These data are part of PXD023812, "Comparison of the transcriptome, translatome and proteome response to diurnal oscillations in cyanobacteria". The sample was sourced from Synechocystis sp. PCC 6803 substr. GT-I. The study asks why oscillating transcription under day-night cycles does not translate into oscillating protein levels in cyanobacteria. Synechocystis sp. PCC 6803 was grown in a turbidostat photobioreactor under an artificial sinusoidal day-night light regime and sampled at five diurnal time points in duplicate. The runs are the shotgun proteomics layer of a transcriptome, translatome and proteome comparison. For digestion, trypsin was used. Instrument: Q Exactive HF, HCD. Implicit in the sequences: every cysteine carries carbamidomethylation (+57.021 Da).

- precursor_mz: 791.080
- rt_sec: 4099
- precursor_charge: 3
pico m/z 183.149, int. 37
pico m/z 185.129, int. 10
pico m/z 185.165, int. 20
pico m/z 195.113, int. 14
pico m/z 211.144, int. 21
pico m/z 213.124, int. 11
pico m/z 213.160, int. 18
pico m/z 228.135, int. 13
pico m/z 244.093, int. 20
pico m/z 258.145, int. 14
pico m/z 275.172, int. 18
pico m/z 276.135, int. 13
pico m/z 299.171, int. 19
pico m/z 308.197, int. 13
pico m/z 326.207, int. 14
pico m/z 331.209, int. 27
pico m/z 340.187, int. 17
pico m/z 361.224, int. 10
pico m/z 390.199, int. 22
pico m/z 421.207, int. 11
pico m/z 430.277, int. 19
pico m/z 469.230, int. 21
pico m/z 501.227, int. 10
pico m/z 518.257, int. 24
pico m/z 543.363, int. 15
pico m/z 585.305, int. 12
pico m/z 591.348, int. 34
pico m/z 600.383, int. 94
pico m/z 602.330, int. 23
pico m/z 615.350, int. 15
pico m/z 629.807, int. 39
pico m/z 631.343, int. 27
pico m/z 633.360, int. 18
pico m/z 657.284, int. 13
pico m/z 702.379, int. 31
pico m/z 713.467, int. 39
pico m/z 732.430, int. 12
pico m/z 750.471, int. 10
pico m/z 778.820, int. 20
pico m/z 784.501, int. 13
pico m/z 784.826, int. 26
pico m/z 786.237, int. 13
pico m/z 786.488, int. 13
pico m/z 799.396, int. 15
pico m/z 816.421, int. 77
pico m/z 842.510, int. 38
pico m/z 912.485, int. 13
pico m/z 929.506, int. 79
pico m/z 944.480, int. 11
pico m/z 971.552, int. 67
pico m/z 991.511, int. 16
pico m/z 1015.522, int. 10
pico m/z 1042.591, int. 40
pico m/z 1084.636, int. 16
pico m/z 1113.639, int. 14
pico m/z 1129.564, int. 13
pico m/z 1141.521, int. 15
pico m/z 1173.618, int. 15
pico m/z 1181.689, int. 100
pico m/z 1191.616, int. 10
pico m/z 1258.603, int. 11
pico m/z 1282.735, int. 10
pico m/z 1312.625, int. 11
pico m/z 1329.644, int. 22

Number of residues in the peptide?
22 residues long.

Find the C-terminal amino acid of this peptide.
Lysine (K).

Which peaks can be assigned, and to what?
258.145 [y2-NH3], 275.172 [y2], 276.135 [b3], 299.171 [int INA], 390.199 [y3], 501.227 [y4-NH3], 518.257 [y4], 585.305 [b6-NH3], 602.330 [b6], 631.343 [y5], 702.379 [y6], 799.396 [y7-NH3], 816.421 [y7], 912.485 [y8-NH3], 929.506 [y8], 944.480 [b9], 1015.522 [b10], 1042.591 [y9], 1129.564 [b11], 1258.603 [b12], 1312.625 [b13-NH3], 1329.644 [b13]

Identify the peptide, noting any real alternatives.
FAGLNVLNDANEAIINALQDQK
Probability correct: 99%
Probable co-eluting peptide: LVTYGVVSGDVTPIEEIGLVGVR, 3+, precursor 791.44. Ions: 213.160 [b2], 331.209 [y3], 430.277 [y4], 543.363 [y5], 600.383 [y6], 633.360 [b6], 713.467 [y7], 732.430 [b7], 842.510 [y8], 971.552 [y9], 991.511 [b10], 1084.636 [y10], 1181.689 [y11], 1282.735 [y12]